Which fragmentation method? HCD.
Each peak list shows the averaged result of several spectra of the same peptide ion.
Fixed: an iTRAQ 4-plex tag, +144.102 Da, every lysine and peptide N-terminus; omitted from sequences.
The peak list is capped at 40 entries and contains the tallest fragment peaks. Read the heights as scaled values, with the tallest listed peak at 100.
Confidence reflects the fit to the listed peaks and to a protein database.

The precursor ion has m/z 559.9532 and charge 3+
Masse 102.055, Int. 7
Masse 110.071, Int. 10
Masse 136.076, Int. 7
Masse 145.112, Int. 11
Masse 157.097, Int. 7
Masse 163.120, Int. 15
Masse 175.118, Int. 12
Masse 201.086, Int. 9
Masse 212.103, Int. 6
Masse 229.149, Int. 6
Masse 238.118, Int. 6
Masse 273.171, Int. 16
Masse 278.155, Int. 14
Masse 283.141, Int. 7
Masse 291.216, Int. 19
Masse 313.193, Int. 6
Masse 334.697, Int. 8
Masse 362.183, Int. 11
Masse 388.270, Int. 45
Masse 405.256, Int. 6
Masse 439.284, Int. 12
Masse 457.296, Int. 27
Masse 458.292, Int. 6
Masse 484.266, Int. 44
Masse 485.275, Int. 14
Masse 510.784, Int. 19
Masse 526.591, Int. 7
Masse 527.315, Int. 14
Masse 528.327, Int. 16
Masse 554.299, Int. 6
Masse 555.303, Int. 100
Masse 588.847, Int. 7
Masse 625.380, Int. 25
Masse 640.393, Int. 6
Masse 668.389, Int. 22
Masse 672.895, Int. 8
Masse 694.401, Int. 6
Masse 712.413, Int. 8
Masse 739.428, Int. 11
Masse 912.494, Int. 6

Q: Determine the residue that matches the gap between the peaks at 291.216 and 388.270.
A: Peak-to-peak difference 97.054; matches proline (P), residue mass 97.053.

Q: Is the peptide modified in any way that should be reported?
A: Yes, phosphorylation on S12.

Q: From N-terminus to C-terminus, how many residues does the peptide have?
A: The peptide is 14 residues long.

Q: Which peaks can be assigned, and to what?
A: imm. E 102.055 | intact tag 145.112 | internal AE 201.086 | internal PN 212.103 | y(3)-H3PO4^2+ 229.149 | b(2) 273.171 | internal APN 283.141 | y(1) 291.216 | y(5)-H3PO4^2+ 313.193 | y(5)^2+ 362.183 | y(2) 388.270 | y(3)-H3PO4 457.296 | y(3)-H3PO4 iso1 458.292 | b(4) 484.266 | b(4) iso1 485.275 | a(5) 527.315 | y(4)-H3PO4 528.327 | b(5) 555.303 | y(5)-H3PO4 625.380 | a(6) 640.393 | b(6) 668.389 | y(6)-H3PO4 712.413 | b(7) 739.428 | y(8)-H3PO4 912.494

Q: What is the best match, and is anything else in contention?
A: GAPNALAESPAS(+79.97)PK
Certainty: 0.99
Next best: none in contention

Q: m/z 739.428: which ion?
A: m/z 739.428 represents b(7), namely the first 7 residues (GAPNALA), charge 1+.